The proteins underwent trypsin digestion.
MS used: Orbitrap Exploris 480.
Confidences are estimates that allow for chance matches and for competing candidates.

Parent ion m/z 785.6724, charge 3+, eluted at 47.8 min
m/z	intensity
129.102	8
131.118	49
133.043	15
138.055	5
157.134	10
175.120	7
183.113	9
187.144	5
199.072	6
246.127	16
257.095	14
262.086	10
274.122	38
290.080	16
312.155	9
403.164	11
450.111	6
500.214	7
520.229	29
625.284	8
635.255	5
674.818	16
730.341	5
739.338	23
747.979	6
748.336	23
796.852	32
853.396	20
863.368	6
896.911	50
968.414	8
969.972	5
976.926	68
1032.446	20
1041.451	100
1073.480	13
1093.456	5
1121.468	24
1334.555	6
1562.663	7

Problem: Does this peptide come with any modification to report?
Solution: Yes, as follows: carbamidomethylation on C2, carbamidomethylation on C4 and carbamidomethylation on C18.

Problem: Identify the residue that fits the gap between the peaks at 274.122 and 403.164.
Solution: gap=129.042; residue=glutamate (E); residue mass=129.043

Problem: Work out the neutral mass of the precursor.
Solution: Multiplying (m/z − 1.00728) by 3 gives a neutral mass of 2353.995 Da.

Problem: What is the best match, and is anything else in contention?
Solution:
  LC[Carbamidomethyl]EC[Carbamidomethyl]SIDEVRTEDLDANC[Carbamidomethyl]R (99%)

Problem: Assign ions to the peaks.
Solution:
imm C(cam): 133.043
y1: 175.120
a2: 246.127
internal-C[Carbamidomethyl]E-CO: 262.086
b2: 274.122
internal-C[Carbamidomethyl]E: 290.080
b3: 403.164
internal-C[Carbamidomethyl]EC[Carbamidomethyl]: 450.111
y4: 520.229
y10 2+: 625.284
y5: 635.255
y11 2+: 674.818
y12 2+: 739.338
y18 3+: 747.979
y6: 748.336
y13 2+: 796.852
y14 2+: 853.396
y7: 863.368
y15 2+: 896.911
y16-NH3 2+: 968.414
y16 2+: 976.926
y17-H2O 2+: 1032.446
y17 2+: 1041.451
y9: 1093.456
y18 2+: 1121.468